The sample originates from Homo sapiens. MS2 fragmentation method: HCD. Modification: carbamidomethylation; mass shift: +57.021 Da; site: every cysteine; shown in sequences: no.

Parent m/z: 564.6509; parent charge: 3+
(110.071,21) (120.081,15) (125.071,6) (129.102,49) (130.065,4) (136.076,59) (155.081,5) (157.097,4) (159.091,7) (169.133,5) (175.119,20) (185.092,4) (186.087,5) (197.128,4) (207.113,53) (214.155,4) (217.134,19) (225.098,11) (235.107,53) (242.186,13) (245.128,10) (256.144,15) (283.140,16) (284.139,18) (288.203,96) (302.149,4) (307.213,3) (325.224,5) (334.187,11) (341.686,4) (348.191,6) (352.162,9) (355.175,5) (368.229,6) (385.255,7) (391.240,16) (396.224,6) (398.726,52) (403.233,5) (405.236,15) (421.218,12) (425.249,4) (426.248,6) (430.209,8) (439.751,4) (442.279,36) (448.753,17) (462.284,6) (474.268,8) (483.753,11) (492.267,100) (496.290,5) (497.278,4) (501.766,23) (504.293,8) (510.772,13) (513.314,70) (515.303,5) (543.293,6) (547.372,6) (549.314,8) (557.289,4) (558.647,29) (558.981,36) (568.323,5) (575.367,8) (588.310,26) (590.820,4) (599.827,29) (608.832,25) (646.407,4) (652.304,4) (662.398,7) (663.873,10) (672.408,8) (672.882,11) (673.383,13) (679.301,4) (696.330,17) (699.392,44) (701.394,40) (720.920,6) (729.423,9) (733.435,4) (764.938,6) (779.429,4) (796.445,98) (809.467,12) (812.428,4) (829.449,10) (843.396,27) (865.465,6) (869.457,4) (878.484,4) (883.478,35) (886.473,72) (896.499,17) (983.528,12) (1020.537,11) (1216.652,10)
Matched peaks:
110.071 → imm. H
136.076 → imm. Y
155.081 → internal GP
157.097 → internal SP-CO
159.091 → imm. W
169.133 → internal PV-CO
175.119 → y1
185.092 → internal SP
197.128 → internal PV
207.113 → a2
225.098 → internal HS
235.107 → b2
242.186 → internal LK
256.144 → internal PW-CO
284.139 → internal PW
288.203 → y2
325.224 → internal KPV
334.187 → internal PVH
341.686 → y6-NH3²⁺
348.191 → b3
355.175 → internal PWA
368.229 → y3-NH3
385.255 → y3
398.726 → y7²⁺
405.236 → b7²⁺
421.218 → internal PVHS
425.249 → y4-NH3
439.751 → b8-H2O²⁺
442.279 → y4
448.753 → b8²⁺
462.284 → internal KPVH
496.290 → y5-NH3
497.278 → b9²⁺
501.766 → y9-H2O²⁺
510.772 → y9²⁺
513.314 → y5
558.647 → parent-H2O³⁺
558.981 → parent-H2O³⁺ iso1
599.827 → y11-H2O²⁺
608.832 → y11²⁺
663.873 → y12-H2O²⁺
672.408 → b6
672.882 → y12²⁺
673.383 → y12²⁺ iso1
699.392 → y6
729.423 → y13²⁺
764.938 → y14²⁺
796.445 → y7
809.467 → b7
865.465 → y8-H2O
878.484 → b8-H2O
883.478 → y8
896.499 → b8
1020.537 → y9
1216.652 → y11
Candidates:
#1 YALKPVHSPWAGPIR - secure
Modifications: none | Theoretical neutral mass: 1690.9307 Da | Error: +0.1 ppm